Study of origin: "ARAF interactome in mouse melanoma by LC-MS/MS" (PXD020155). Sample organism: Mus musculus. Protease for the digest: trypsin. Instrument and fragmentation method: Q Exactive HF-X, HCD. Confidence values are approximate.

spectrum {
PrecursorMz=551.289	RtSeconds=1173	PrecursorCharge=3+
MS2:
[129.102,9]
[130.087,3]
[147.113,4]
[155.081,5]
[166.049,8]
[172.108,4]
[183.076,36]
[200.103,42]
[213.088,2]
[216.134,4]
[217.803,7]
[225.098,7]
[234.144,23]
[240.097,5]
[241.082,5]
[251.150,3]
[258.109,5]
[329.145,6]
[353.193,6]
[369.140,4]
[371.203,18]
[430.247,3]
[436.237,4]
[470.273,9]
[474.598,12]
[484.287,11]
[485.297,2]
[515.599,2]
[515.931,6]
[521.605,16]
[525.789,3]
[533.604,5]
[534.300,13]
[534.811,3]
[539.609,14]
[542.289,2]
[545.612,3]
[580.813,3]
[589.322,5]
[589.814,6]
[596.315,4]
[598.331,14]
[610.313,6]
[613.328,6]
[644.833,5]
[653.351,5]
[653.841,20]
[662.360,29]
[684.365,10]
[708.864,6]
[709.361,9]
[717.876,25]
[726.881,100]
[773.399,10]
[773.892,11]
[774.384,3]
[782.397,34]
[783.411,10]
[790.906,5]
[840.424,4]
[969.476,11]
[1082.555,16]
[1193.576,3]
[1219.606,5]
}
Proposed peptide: AQEQQQRVAELHSK (99%)
Modifications: none | Elemental formula: C68H114N24O24 | Calculated monoisotopic mass: 1650.8438 Da | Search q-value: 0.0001
Annotated peaks:
y1-H2O	129.10
y1-NH3	130.09
y1	147.11
a2	172.11
b2-NH3	183.08
b2	200.10
y2-H2O	216.13
HS internal	225.10
y2	234.14
QE-H2O internal	240.10
LH internal	251.15
QE internal	258.11
b3	329.15
y3-H2O	353.19
y3	371.20
y8++	470.27
y4	484.29
y9-NH3++	525.79
y9++	534.30
prec-NH3+++	545.61
y10-H2O++	589.32
y10-NH3++	589.81
y10++	598.33
y5	613.33
y11-H2O++	653.35
y11-NH3++	653.84
y11++	662.36
y6	684.37
y12-H2O++	717.88
y12++	726.88
y13-NH3++	782.40
y13++	790.91